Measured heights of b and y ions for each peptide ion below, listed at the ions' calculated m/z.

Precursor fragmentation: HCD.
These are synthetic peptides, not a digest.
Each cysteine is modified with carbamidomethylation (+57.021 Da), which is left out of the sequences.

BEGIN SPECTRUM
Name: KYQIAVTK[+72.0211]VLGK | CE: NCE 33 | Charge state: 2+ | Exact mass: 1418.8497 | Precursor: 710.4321
#m/e	int	Ion
887.556	1.00	y8
1000.640	0.79	y9
204.134	0.74	y2
147.113	0.65	y1
317.218	0.64	y3
1128.699	0.62	y10
717.451	0.58	y6
1291.762	0.50	y11
420.224	0.40	b3
816.519	0.38	y7
1103.646	0.37	b9
1004.578	0.30	b8
416.287	0.29	y4
616.403	0.25	y5
292.166	0.24	b2
533.308	0.21	b4
703.414	0.21	b6
804.461	0.21	b7
604.345	0.20	b5
1216.730	0.11	b10
END SPECTRUM

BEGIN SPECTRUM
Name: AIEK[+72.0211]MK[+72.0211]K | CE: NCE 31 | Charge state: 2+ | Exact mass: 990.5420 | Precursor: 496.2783
#m/e	int	Ion
807.428	1.00	y5
185.128	0.48	b2
478.269	0.43	y3
347.229	0.35	y2
678.385	0.28	y4
147.113	0.28	y1
314.171	0.12	b3
514.287	0.06	b4
460.760	0.06	y6++
404.218	0.04	y5++
920.512	0.03	y6
339.696	0.02	y4++
323.167	0.02	b5++
645.328	0.01	b5
845.444	0.01	b6
END SPECTRUM

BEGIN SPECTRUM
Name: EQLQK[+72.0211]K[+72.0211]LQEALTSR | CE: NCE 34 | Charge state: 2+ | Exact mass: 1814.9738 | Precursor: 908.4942
#m/e	int	Ion
175.119	1.00	y1
917.505	0.46	y8
1117.621	0.36	y9
804.421	0.34	y7
258.108	0.28	b2
363.199	0.20	y3
1317.737	0.18	y10
547.320	0.15	y5
676.362	0.09	y6
1445.796	0.09	y11
262.151	0.08	y2
371.193	0.08	b3
END SPECTRUM

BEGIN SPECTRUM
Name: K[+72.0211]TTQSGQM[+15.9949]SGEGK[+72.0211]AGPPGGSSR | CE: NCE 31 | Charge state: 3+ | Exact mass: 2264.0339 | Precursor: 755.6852
#m/e	int	Ion
714.353	1.00	y8
785.390	0.89	y9
329.169	0.67	y7++
657.331	0.66	y7
560.279	0.47	y6
175.119	0.18	y1
1042.528	0.16	y11
302.171	0.12	b2
1280.542	0.11	b12
280.643	0.08	y6++
463.226	0.08	y5
406.204	0.07	y4
531.277	0.06	b4
475.716	0.06	b8++
985.506	0.06	y10
1223.521	0.05	b11
403.219	0.05	b3
950.425	0.04	b8
803.389	0.04	b7
776.351	0.04	b14++
493.257	0.04	y10++
1171.570	0.04	y12
1002.452	0.03	b20++
393.199	0.03	y9++
731.833	0.03	y15++
1462.659	0.02	y15
357.680	0.02	y8++
519.232	0.02	b9++
675.331	0.02	b6
262.151	0.01	y2
349.183	0.01	y3
930.426	0.01	b18++
1037.457	0.01	b9
1480.658	0.01	b13
1315.624	0.01	y14
824.373	0.01	y17++
586.289	0.01	y12++
END SPECTRUM

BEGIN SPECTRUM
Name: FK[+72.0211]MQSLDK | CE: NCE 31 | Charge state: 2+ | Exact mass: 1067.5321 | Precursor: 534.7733
#m/e	int	Ion
721.355	1.00	y6
348.192	0.43	b2
262.140	0.26	y2
921.471	0.25	y7
147.113	0.23	y1
462.256	0.22	y4
590.314	0.15	y5
461.239	0.14	y7++
479.232	0.09	b3
375.224	0.06	y3
694.323	0.02	b5
607.291	0.01	b4
807.407	0.01	b6
361.181	0.01	y6++
END SPECTRUM

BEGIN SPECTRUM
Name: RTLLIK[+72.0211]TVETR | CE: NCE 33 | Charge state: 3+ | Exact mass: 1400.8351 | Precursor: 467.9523
#m/e	int	Ion
605.325	1.00	y5
484.324	0.78	b4
597.408	0.51	b5
276.167	0.42	y2
805.441	0.38	y6
504.278	0.35	y4
405.209	0.33	y3
371.240	0.26	b3
175.119	0.19	y1
797.524	0.09	b6
918.525	0.05	y7
403.224	0.04	y6++
898.572	0.03	b7
258.156	0.02	b2
186.124	0.02	b3++
449.790	0.01	b7++
252.642	0.01	y4++
499.324	0.01	b8++
END SPECTRUM

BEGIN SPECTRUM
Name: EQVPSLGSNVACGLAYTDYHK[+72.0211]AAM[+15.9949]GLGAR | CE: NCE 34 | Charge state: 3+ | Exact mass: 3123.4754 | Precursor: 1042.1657
#m/e	int	Ion
258.108	1.00	b2
175.119	0.58	y1
762.393	0.19	y8
962.509	0.18	y9
1641.769	0.17	y14
691.356	0.16	y7
1099.568	0.15	y10
1478.706	0.12	y13
1262.631	0.12	y11
357.177	0.12	b3
473.283	0.11	y5
1712.806	0.09	y15
303.178	0.09	y3
454.230	0.06	b4
END SPECTRUM

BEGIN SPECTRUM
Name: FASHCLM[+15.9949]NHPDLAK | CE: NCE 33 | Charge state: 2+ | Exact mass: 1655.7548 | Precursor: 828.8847
#m/e	int	Ion
543.314	1.00	y5
331.234	0.30	y3
443.204	0.21	b4
794.416	0.18	y7
218.150	0.16	y2
680.373	0.15	y6
147.113	0.14	y1
1054.535	0.11	y9
219.113	0.11	b2
446.261	0.10	y4
END SPECTRUM

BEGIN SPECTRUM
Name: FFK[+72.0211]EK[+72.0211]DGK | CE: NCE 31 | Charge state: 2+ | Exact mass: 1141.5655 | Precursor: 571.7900
#m/e	int	Ion
848.436	1.00	y6
648.320	0.44	y5
204.134	0.27	y2
995.504	0.26	y7
519.277	0.24	y4
498.256	0.19	y7++
495.260	0.15	b3
319.161	0.14	y3
295.144	0.13	b2
424.722	0.11	y6++
147.113	0.07	y1
624.303	0.03	b4
939.446	0.01	b6
470.227	0.01	b6++
824.419	0.01	b5
END SPECTRUM

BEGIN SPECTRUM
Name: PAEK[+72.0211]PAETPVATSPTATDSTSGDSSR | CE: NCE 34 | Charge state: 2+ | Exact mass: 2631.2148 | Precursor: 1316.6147
#m/e	int	Ion
498.256	1.00	b4
298.140	0.67	b3
1736.793	0.64	y18
796.343	0.56	y8
1281.555	0.46	y13
349.183	0.37	y3
169.097	0.29	b2
1368.587	0.29	y14
1469.635	0.25	y15
1540.672	0.24	y16
1837.841	0.19	y19
896.436	0.16	b8
666.346	0.12	b6
795.388	0.11	b7
1012.418	0.11	y10
595.309	0.09	b5
1083.455	0.08	y11
175.119	0.08	y1
911.370	0.07	y9
1639.741	0.07	y17
608.263	0.07	y6
1966.884	0.06	y20
521.231	0.06	y5
END SPECTRUM

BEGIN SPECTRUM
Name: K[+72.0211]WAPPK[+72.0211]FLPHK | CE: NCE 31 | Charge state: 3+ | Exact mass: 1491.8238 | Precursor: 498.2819
#m/e	int	Ion
381.224	1.00	y3
147.113	0.97	y1
458.240	0.91	b3
518.303	0.84	y8++
641.377	0.50	y5
387.203	0.43	b2
284.172	0.30	y2
938.546	0.23	y7
494.309	0.22	y4
553.821	0.18	y9++
469.777	0.14	y7++
841.493	0.13	y6
1035.599	0.09	y8
852.461	0.09	b6
555.293	0.08	b4
999.530	0.06	b7
652.345	0.05	b5
191.116	0.03	y3++
673.866	0.03	b10++
426.734	0.02	b6++
278.150	0.02	b4++
421.250	0.01	y6++
321.192	0.01	y5++
605.337	0.01	b9++
END SPECTRUM

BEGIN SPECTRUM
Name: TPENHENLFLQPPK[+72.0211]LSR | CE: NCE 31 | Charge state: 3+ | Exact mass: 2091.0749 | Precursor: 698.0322
#m/e	int	Ion
769.457	1.00	y6
385.232	0.41	y6++
175.119	0.23	y1
935.422	0.18	b8
468.215	0.18	b8++
1082.490	0.17	b9
897.515	0.13	y7
672.404	0.12	y5
1010.599	0.10	y8
411.672	0.07	b7++
541.749	0.07	b9++
1195.574	0.07	b10
822.338	0.06	b7
336.706	0.06	y5++
375.235	0.05	y3
262.151	0.04	y2
708.295	0.04	b6
662.320	0.03	b11++
1323.633	0.02	b11
199.108	0.02	b2
598.291	0.02	b10++
579.252	0.02	b5
757.422	0.02	y12++
575.351	0.01	y4
1157.668	0.01	y9
354.651	0.01	b6++
1420.686	0.01	b12
710.846	0.01	b12++
996.021	0.01	y16++
END SPECTRUM

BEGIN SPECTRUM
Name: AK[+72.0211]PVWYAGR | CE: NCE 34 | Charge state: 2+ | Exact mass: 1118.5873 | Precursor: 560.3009
#m/e	int	Ion
848.441	1.00	y7
652.320	0.25	y5
272.160	0.12	b2
175.119	0.07	y1
751.389	0.07	y6
466.241	0.06	y4
424.724	0.04	y7++
303.178	0.02	y3
232.140	0.01	y2
524.782	0.01	y8++
369.213	0.01	b3
473.245	0.01	b8++
376.198	0.01	y6++
468.282	0.01	b4
326.664	0.01	y5++
END SPECTRUM

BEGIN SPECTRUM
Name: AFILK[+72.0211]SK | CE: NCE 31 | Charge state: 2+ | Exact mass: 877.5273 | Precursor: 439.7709
#m/e	int	Ion
660.429	1.00	y5
547.345	0.86	y4
219.113	0.65	b2
434.261	0.42	y3
234.145	0.21	y2
332.197	0.10	b3
147.113	0.09	y1
807.497	0.06	y6
330.718	0.03	y5++
445.281	0.02	b4
274.176	0.01	y4++
366.718	0.01	b6++
732.429	0.01	b6
645.397	0.01	b5
END SPECTRUM